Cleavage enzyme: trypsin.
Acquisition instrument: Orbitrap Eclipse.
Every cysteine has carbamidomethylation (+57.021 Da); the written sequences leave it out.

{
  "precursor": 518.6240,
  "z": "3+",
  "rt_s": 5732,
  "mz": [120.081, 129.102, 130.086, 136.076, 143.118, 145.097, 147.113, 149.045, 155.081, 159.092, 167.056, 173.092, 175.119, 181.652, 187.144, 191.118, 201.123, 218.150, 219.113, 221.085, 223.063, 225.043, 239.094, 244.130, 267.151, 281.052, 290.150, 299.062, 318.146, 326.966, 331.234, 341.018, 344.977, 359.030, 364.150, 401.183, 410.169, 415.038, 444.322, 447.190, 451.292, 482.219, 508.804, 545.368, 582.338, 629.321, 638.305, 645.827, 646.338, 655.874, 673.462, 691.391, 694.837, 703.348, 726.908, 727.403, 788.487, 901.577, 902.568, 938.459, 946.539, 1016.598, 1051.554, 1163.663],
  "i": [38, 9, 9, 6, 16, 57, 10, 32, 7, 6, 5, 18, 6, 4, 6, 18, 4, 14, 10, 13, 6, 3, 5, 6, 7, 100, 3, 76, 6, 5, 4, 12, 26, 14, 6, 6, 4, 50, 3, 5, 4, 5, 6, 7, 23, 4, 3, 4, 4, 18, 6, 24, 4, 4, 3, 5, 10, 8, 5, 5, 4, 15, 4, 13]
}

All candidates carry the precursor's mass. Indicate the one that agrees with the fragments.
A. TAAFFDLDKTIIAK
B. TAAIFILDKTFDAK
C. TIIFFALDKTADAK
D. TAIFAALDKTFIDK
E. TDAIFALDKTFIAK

A, which is TAAFFDLDKTIIAK. Matches among the b and y ions: 18 for A, 7 for B, 3 for C, 4 for D and 4 for E.

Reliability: 0.99
Fragment assignments: [(145.097, "a2"), (120.081, "F immonium"), (691.391, "y12^2+"), (582.338, "y10^2+"), (173.092, "b2"), (655.874, "y11^2+"), (1016.598, "y9"), (218.150, "y2"), (1163.663, "y10"), (147.113, "y1"), (788.487, "y7"), (129.102, "y1-H2O"), (130.086, "y1-NH3"), (901.577, "y8"), (545.368, "y5"), (155.081, "b2-H2O"), (244.130, "b3"), (673.462, "y6"), (508.804, "y9^2+"), (727.403, "y13^2+ iso1"), (201.123, "y2-NH3"), (410.169, "FFD internal"), (331.234, "y3"), (451.292, "y8^2+"), (444.322, "y4"), (726.908, "y13^2+"), (290.150, "AAF internal")]